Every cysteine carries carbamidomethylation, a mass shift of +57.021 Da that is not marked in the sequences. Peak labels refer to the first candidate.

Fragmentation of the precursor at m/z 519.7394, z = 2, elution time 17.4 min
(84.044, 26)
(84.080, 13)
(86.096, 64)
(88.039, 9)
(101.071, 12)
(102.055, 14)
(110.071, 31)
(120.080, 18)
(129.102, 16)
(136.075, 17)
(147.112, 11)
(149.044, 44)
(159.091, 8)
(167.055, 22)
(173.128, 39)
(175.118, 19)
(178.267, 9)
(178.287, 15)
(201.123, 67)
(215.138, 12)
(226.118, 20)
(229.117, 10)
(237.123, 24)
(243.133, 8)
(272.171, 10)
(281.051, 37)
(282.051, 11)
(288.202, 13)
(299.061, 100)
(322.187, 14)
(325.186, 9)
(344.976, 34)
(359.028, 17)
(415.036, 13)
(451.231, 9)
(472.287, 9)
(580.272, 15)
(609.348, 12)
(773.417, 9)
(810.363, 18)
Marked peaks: 175.118 [y1 +R] | 322.187 [y2 +F] | 451.231 [y3 +E] | 580.272 [y4 +E] | 810.363 [y6 +TE] | 229.117 [b2 +DL] | 88.039 [a1] | 201.123 [a2] | 84.044 [E-H2O immonium] | 86.096 [L/I immonium] | 102.055 [E immonium] | 120.080 [F immonium]
Assignment: DLTEEEFR - 80%; else something else - 20%

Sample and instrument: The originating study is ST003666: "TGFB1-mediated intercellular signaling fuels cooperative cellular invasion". The material is from Homo sapiens. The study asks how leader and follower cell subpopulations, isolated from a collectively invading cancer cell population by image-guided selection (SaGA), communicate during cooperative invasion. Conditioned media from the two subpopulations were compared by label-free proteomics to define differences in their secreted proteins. Recorded for this sample: material: conditioned medium; strain: follower subpopulation. Peptides were generated by digestion with trypsin. Instrument: Thermo Orbitrap Fusion Lumos Tribrid; fragmentation: HCD.